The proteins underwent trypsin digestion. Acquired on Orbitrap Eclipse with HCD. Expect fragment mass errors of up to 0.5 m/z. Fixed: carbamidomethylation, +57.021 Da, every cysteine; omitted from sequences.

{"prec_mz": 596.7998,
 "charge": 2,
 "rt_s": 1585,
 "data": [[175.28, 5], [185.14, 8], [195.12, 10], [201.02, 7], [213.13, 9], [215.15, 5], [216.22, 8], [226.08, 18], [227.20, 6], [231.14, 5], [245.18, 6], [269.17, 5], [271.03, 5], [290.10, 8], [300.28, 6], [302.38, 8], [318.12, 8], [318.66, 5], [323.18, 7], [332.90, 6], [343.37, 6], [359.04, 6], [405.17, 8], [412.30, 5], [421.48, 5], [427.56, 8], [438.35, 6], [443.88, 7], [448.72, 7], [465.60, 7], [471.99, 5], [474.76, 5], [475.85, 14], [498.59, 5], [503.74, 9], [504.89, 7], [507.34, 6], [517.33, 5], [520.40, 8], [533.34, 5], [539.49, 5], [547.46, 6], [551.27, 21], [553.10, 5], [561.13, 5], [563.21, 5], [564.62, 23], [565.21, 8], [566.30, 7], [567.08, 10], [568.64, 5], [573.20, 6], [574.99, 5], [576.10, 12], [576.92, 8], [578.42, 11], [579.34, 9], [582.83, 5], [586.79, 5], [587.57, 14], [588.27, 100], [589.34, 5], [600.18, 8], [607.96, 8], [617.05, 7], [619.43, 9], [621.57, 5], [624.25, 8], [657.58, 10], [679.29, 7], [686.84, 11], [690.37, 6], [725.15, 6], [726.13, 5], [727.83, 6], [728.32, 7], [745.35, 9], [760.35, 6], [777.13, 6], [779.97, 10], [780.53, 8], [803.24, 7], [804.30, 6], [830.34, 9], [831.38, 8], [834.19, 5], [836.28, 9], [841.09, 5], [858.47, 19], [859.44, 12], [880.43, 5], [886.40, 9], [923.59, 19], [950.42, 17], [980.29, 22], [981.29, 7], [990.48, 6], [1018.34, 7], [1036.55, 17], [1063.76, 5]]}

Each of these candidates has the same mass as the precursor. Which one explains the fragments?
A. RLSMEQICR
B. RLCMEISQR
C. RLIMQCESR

Answer: A

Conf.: near certain, 99%
Fragment matches: 175.28 y1, 318.12 y2-NH3, 576.10 y4, 588.27 parent-H2O²⁺, 728.32 b6-NH3, 745.35 b6, 836.28 y6, 858.47 b7, 859.44 b7 iso1, 923.59 y7, 1036.55 y8